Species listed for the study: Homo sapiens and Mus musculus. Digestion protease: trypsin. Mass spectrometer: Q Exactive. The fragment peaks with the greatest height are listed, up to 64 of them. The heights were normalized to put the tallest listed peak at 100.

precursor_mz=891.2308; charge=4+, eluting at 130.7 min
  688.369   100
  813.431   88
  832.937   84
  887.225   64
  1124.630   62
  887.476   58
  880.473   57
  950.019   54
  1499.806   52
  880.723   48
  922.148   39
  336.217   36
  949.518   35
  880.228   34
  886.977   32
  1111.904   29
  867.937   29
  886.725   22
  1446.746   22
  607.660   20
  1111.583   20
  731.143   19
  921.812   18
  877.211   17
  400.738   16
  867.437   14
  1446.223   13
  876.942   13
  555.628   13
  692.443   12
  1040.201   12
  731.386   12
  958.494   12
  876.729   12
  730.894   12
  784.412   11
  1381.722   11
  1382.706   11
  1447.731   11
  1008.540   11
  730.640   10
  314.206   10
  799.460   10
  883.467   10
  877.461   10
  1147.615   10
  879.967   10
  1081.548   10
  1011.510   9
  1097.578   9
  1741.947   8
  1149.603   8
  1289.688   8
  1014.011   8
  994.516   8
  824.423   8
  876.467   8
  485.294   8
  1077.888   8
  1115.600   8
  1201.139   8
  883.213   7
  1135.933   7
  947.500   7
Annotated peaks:
b3 314.206
y6^2+ 336.217
y7^2+ 400.738
y15^3+ 555.628
y16^3+ 607.660
y18^3+ 688.369
y14^2+ 784.412
b7 799.460
y21^3+ 813.431
y15-NH3^2+ 824.423
y15^2+ 832.937
precursor-H2O^4+ 886.725
precursor-NH3^4+ 886.977
precursor-NH3^4+ M+1 887.225
precursor-NH3^4+ M+2 887.476
y24^3+ 921.812
y24^3+ M+1 922.148
b16^2+ 949.518
b16^2+ M+1 950.019
b28^3+ 1077.888
b10 1124.630
b20^2+ 1147.615
b24^2+ 1381.722
b25^2+ 1446.223
b13 1499.806
b15 1741.947
Best match: VLTLSERPLDFLDLERPPTTPQNEEIRAVGR - fairly high, 90%
Elemental formula: C156H257N45O50 | Mass error: -0.3 ppm | Bonds covered: 11 of 30 | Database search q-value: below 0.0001 | Neutral mass: 3560.894 Da